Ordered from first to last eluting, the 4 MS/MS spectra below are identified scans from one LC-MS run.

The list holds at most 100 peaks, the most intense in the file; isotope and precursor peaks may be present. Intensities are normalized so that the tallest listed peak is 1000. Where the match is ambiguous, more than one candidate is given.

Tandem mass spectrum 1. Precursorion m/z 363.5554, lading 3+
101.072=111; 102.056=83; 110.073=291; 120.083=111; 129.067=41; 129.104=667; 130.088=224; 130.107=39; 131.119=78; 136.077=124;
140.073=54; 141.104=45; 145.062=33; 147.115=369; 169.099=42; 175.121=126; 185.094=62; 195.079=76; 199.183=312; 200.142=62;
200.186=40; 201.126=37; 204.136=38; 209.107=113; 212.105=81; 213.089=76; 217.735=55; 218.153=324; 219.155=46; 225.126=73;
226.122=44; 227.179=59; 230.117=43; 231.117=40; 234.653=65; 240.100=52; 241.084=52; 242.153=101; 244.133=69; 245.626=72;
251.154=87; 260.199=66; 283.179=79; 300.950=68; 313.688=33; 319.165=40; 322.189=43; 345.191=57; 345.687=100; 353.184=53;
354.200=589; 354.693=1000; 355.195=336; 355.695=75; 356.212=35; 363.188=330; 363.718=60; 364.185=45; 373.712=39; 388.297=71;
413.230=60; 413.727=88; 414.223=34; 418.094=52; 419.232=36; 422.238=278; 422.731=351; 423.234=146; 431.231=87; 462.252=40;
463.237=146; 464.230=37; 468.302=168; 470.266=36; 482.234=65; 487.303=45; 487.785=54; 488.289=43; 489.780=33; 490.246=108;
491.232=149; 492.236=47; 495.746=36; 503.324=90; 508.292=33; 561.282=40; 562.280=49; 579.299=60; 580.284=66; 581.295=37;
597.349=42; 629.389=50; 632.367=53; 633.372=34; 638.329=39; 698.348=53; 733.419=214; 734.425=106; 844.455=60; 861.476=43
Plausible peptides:
1. IIQTEDKLK picked at isotope +1 99%
Chemical formula: C48H86N12O16; Protein: Permease IIC component (celB, A0AB35FYH7)
Peak assignments: 147.115: y1 +K | 260.199: y2 +L | 388.297: y3 +K | 503.324: y4 +D | 632.367: y5 +E | 733.419: y6 +T | 861.476: y7 +Q | 487.785: y8 2+ +I | 227.179: b2 +II | 129.104: y1-H2O | 130.088: y1-NH3 | 844.455: y7-NH3 | 422.238: y7-H2O 2+ | 422.731: y7-NH3 2+ | 199.183: a2 | 101.072: imm Q | 102.056: imm E | 130.107: y1-H2O 13C | 200.186: a2 13C | 423.234: y7-NH3 2+ 13C | 488.289: y8 2+ 13C | 633.372: y5 13C | 734.425: y6 13C

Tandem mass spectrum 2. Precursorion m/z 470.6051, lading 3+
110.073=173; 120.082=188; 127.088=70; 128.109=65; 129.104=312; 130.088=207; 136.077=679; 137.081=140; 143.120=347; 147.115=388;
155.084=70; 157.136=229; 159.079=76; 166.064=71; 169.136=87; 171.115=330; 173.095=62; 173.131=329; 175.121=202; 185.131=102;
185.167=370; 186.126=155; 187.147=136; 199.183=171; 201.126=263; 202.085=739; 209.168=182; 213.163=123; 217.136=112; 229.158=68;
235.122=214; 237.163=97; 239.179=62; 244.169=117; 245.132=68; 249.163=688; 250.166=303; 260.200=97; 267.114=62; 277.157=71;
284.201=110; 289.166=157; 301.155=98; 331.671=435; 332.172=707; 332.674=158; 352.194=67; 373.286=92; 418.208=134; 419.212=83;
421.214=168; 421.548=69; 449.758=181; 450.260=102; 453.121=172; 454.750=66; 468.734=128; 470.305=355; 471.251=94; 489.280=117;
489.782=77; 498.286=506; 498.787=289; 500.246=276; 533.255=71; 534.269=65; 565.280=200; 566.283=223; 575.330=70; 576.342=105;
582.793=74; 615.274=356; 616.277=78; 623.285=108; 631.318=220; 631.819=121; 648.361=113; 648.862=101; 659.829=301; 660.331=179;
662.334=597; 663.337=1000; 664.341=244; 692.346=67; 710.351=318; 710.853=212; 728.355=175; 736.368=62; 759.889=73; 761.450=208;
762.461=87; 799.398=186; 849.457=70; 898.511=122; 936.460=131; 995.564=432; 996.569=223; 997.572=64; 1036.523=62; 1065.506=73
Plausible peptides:
1. ISNVPHSSVDLLK picked at isotope +1 99%
Chemical formula: C62H105N17O20
Peak assignments: 147.115: y1 +K | 260.200: y2 +L | 373.286: y3 +L | 187.147: y3 2+ | 761.450: y7 | 898.511: y8 +H | 449.758: y8 2+ | 995.564: y9 +P | 498.286: y9 2+ | 648.361: y12 2+ +SNV | 201.126: b2 +IS | 1036.523: b10 | 129.104: y1-H2O | 130.088: y1-NH3 | 470.305: y4-H2O | 489.280: y9-H2O 2+ | 173.131: a2 | 301.155: int(SNV) | 623.285: int(PHSSVD) | 110.073: imm H | 450.260: y8 2+ 13C | 489.782: y9-H2O 2+ 13C | 498.787: y9 2+ 13C | 648.862: y12 2+ 13C | 996.569: y9 13C | 997.572: y9 13C2

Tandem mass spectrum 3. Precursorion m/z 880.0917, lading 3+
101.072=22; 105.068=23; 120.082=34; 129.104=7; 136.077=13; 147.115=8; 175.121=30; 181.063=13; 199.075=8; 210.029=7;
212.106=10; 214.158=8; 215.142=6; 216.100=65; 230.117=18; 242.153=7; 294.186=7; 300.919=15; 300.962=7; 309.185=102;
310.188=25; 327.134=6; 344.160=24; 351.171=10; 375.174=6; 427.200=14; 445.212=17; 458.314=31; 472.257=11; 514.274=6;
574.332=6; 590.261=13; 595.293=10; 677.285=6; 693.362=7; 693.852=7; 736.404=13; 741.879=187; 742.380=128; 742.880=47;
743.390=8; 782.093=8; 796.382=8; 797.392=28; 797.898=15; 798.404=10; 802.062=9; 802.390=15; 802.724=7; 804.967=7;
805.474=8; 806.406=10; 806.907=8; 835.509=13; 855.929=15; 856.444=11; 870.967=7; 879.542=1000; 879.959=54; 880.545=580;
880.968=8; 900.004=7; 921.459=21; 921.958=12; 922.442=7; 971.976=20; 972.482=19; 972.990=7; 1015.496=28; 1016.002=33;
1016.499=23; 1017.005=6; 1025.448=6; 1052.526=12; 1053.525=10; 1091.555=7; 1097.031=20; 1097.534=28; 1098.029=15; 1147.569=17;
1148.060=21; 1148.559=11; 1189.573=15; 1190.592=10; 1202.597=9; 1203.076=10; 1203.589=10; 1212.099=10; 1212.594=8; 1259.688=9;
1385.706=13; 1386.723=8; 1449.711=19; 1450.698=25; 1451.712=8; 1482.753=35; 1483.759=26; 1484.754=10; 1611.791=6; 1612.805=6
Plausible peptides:
1. SQQTYSTMVEPPVHSNDYDIGLR picked at isotope +1 99%
Chemical formula: C113H173N31O40S; Protein: DNA primase (dnaG, A0AB35FZS7)
Peak assignments: 175.121: y1 +R | 458.314: y4 +IGL | 736.404: y6 +YD | 1052.526: y9 +SND | 1189.573: y10 +H | 595.293: y10 2+ | 1385.706: y12 +PV | 693.362: y12 2+ | 1482.753: y13 +P | 741.879: y13 2+ | 1611.791: y14 +E | 806.406: y14 2+ | 855.929: y15 2+ +V | 921.459: y16 2+ +M | 971.976: y17 2+ +T | 1015.496: y18 2+ +S | 1097.031: y19 2+ +Y | 1147.569: y20 2+ +T | 216.100: b2 +SQ | 344.160: b3 +Q | 445.212: b4 +T | 797.392: y14-H2O 2+ | 1202.597: y21-H2O 2+ | 1203.076: y21-NH3 2+ | 199.075: b2-NH3 | 327.134: b3-NH3 | 427.200: b4-H2O | 590.261: b5-H2O | 212.106: int(QT-H2O) | 230.117: int(QT) | 294.186: int(PPV) | 101.072: imm Q | 136.077: imm Y | 742.380: y13 2+ 13C | 742.880: y13 2+ 13C2 | 797.898: y14-H2O 2+ 13C | 798.404: y14-H2O 2+ 13C2 | 806.907: y14 2+ 13C | 921.958: y16 2+ 13C | 972.482: y17 2+ 13C | 972.990: y17 2+ 13C2 | 1016.002: y18 2+ 13C | 1016.499: y18 2+ 13C2 | 1017.005: y18 2+ 13C3 | 1053.525: y9 13C | 1097.534: y19 2+ 13C | 1098.029: y19 2+ 13C2 | 1483.759: y13 13C | 1484.754: y13 13C2 | 1612.805: y14 13C

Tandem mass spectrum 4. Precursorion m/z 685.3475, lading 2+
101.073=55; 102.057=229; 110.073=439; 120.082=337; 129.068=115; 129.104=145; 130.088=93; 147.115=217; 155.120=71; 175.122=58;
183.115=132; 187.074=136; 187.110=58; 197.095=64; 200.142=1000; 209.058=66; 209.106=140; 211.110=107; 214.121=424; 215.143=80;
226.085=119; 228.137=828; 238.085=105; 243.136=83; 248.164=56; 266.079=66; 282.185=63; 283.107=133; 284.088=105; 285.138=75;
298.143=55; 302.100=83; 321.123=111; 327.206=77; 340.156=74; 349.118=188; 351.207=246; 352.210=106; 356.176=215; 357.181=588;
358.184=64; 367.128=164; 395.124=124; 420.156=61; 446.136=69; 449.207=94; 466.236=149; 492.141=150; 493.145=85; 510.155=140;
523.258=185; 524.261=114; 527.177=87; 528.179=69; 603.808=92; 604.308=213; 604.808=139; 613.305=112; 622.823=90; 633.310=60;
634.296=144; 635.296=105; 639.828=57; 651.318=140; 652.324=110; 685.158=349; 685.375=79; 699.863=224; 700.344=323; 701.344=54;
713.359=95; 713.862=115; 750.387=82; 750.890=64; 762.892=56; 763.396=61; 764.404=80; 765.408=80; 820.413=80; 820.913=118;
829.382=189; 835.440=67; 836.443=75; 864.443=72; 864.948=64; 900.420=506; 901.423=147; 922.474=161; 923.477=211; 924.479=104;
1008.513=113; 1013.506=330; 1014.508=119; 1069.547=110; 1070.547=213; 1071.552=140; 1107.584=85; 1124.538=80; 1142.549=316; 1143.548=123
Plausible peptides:
1. NLEIAESFW[Dioxidation]TK 90%
Chemical formula: C62H92N14O21; Protein: Lactoylglutathione lyase related lyase (C122C_0951, A0A9Q3SY66)
Peak assignments: 147.115: y1 +K | 248.164: y2 +T | 466.236: y3 +W[Dioxidation] | 613.305: y4 +F | 700.344: y5 +S | 829.382: y6 +E | 900.420: y7 +A | 1013.506: y8 +I | 1142.549: y9 +E | 228.137: b2 +NL | 357.181: b3 +E | 129.104: y1-H2O | 130.088: y1-NH3 | 449.207: y3-NH3 | 1124.538: y9-H2O | 211.110: b2-NH3 | 340.156: b3-NH3 | 200.142: a2 | 102.057: imm E | 120.082: imm F | 358.184: b3 13C | 701.344: y5 13C | 901.423: y7 13C | 1014.508: y8 13C | 1143.548: y9 13C

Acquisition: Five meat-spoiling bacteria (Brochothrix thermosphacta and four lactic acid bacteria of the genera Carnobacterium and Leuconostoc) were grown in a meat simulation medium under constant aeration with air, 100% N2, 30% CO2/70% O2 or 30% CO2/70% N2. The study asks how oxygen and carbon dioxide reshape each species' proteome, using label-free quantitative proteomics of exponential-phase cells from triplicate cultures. Sample details: material: bacterial cells; medium: meat simulation medium; time: exponential growth phase. Proteins were proteolysed with trypsin. Recorded with HCD fragmentation (instrument: Q Exactive HF-X).